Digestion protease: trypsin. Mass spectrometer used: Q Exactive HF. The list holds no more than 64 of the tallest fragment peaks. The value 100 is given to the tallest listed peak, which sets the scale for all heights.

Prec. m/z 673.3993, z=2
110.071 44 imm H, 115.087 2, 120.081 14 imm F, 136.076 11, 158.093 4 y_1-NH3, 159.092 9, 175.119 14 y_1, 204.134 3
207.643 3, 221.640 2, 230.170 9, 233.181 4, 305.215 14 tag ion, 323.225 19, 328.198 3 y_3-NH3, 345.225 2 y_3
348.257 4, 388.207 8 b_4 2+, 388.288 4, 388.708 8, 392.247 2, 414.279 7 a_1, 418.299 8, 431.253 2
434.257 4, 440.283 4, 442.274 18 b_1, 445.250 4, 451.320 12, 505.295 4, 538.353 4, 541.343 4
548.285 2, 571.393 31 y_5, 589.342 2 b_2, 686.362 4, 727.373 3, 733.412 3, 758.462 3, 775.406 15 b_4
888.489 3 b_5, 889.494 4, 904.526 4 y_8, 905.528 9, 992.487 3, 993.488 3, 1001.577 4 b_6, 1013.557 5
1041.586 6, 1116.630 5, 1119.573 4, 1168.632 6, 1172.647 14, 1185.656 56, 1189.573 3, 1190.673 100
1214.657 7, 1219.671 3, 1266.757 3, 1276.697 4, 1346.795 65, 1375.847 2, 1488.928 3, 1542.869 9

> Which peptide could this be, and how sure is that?
- (tmtpro)-HFADIILGR	confident, 99%